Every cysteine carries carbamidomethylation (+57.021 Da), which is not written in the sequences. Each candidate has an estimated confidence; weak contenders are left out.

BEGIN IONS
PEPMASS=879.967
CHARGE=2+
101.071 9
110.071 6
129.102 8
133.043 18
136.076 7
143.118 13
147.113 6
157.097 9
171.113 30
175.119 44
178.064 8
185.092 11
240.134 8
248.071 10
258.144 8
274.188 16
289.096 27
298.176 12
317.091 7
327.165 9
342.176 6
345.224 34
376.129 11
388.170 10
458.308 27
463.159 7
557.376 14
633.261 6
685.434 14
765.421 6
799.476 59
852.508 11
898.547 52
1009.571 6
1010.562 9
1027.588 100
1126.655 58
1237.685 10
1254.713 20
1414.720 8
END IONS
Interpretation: VASSCQVEVNQVLAVR (confidence 0.99)
Chemical formula: C73H127N23O25S; Intensity explained: 85%; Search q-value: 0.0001
Assignments: imm Q 101.071, imm C(cam) 133.043, a_2 143.118, b_2 171.113, y_1 175.119, b_3-H2O 240.134, internal SC 248.071, b_3 258.144, y_2 274.188, internal CQ 289.096, b_4-H2O 327.165, internal VNQ 342.176, y_3 345.224, internal SCQ 376.129, y_4 458.308, internal SSCQ 463.159, y_5 557.376, b_6 633.261, y_6 685.434, y_7 799.476, y_8 898.547, y_9-H2O 1009.571, y_9-NH3 1010.562, y_9 1027.588, y_10 1126.655, y_11-NH3 1237.685, y_11 1254.713

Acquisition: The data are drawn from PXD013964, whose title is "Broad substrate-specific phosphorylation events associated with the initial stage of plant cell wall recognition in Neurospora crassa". The sample was obtained from Neurospora crassa. Experimental condition: strain: FGSC 2489; genotype: wild type; medium: Vogel's salts, pre-grown on 2% sucrose; treatment: glucomannodextrins; dose: 2 mM; time: 2 minute. Proteolytic enzyme: trypsin. Recorded on Q Exactive.